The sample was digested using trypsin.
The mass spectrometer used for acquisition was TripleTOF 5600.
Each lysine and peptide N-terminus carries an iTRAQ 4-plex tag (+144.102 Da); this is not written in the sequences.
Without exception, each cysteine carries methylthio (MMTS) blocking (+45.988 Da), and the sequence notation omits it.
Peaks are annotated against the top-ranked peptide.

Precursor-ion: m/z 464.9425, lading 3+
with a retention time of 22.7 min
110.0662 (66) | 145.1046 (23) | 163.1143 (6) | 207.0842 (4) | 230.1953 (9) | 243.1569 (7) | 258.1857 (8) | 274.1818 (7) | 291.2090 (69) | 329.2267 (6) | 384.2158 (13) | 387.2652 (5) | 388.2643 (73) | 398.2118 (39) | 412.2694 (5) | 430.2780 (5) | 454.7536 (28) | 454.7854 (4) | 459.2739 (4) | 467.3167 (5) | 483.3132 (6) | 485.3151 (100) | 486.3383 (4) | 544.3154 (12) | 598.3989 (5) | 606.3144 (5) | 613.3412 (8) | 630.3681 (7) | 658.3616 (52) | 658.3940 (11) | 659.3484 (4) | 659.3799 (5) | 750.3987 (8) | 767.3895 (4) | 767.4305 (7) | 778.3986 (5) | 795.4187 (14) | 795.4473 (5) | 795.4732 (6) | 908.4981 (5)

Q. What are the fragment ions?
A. y1 +K at 291.2090; y2 +P at 388.2643; y3 +P at 485.3151; y4 +I at 598.3989; b2 +IA at 329.2267; b3 +T at 430.2780; b5 +GG at 544.3154; b6 +N at 658.3616; b7 +H at 795.4187; b7^2 at 398.2118; b8 +I at 908.4981; b8^2 at 454.7536; y1-NH3 at 274.1818; b3-H2O at 412.2694; b7-NH3 at 778.3986; a1 at 230.1953; a6 at 630.3681

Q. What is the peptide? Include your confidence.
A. IATGGNHIPPK, probability 0.99

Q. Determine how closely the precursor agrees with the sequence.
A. We calculate m/z 464.9449, so the error is -5.2 ppm.

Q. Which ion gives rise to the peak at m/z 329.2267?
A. The ion b2 gives the peak at m/z 329.2267; it corresponds to the first 2 residues (IA), charge 1+.

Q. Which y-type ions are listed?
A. y1, y2, y3 and y4.

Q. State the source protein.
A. Protein FATTY ACID EXPORT 5 (FAX5, Q9C6T7), residues 107 to 117.